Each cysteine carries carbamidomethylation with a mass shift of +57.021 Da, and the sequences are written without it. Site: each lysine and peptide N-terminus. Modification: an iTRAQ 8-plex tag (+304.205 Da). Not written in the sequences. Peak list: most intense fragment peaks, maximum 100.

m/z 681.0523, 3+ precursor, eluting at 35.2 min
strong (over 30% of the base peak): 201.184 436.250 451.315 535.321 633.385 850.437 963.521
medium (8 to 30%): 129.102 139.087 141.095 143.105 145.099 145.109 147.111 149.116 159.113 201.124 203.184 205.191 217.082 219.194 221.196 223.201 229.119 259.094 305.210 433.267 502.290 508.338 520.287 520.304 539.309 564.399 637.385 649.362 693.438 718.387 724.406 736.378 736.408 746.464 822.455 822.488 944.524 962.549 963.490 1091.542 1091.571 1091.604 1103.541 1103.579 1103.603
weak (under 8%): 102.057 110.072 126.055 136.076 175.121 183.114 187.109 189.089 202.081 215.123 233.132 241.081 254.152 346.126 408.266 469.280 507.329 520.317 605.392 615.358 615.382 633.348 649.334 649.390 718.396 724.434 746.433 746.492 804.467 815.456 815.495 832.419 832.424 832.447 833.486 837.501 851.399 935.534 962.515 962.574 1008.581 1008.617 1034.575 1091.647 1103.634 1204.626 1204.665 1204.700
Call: QSIISEELISEGK
Estimated confidence: 90%
Mass error: -10.4 ppm | Cleavages seen: 11 of 12 | Residues whose order the peaks leave open: S5-E6
Fragment assignments:
intact tag: 305.210
b1: 433.267
y1: 451.315
b2-H2O: 502.290
y2: 508.338
b2: 520.304
a3: 605.392
b3-H2O: 615.382
b3: 633.385
y3: 637.385
y4: 724.406
b4: 746.464
b5-H2O: 815.495
y5: 837.501
b6-H2O: 944.524
b6: 962.549
b7: 1091.604
b8: 1204.665

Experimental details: Material from Felis catus was analysed. Recorded for this sample: time: 7 days post-infection. The sample was digested using trypsin. Instrument = TripleTOF 5600.